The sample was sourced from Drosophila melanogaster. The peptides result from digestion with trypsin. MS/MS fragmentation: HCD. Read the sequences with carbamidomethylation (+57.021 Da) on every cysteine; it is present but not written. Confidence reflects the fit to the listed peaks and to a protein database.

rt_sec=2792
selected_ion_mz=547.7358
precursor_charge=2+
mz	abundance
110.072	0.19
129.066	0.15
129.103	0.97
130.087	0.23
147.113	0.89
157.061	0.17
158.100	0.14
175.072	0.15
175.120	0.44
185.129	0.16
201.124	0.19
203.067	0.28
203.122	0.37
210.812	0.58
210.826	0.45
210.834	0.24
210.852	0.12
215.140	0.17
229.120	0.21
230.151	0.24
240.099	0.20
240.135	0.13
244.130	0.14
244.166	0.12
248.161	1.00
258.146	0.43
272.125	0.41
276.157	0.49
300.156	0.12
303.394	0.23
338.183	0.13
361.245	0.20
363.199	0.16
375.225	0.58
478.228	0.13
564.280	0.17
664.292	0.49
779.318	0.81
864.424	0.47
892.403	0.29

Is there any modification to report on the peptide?
No modifications to list.

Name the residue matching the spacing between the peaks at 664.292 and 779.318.
Delta = 115.026; match: aspartate (D) (residue mass 115.027).

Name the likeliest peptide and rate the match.
SDLDDADTSR
Posterior probability: 0.99

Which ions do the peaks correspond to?
y1 (175.12); y3 (363.20); y4 (478.23); y6 (664.29); y7 (779.32); y8 (892.40); b2 (203.07); a2 (175.07)

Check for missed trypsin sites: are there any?
It has none.

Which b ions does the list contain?
b2.

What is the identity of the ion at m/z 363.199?
The ion y3 accounts for m/z 363.199: the last 3 residues (TSR), charge 1+.